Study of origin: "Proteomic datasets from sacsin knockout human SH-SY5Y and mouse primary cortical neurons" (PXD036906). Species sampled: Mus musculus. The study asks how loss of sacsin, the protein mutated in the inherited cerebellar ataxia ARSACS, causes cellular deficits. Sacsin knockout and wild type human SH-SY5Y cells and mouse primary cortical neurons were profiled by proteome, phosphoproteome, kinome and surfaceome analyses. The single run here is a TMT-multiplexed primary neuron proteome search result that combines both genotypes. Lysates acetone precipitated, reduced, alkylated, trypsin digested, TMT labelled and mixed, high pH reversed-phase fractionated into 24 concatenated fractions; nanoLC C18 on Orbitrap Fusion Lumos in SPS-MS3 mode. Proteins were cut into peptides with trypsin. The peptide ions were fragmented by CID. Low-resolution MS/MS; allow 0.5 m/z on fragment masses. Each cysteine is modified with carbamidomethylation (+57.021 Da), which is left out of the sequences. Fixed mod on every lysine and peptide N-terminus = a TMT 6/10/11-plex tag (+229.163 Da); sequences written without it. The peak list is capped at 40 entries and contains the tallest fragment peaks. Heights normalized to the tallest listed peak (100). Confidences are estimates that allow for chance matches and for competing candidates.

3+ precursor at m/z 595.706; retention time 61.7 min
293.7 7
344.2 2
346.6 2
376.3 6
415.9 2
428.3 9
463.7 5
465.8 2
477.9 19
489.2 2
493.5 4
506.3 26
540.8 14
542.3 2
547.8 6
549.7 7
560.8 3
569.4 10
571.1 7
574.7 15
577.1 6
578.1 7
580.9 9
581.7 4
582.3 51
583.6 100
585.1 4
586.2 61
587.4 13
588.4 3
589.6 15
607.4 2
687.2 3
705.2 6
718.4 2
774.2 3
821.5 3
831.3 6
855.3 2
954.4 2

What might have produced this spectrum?
VHILYVGSTPLK [confident, 99%]

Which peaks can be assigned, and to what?
y1 376.3
y2 489.2
y3 586.2
y3++ 293.7
y4 687.2
y4++ 344.2
y5 774.2
y6 831.3
y7++ 465.8
b5 855.3
b5++ 428.3
b6 954.4
b6++ 477.9
b7++ 506.3
b8++ 549.7
b11++ 705.2
b8-H2O++ 540.8
precursor-H2O+++ 589.6
y3 M+1 587.4

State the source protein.
Exosome complex component CSL4 (Exosc1, Q9DAA6), residues 85 to 96.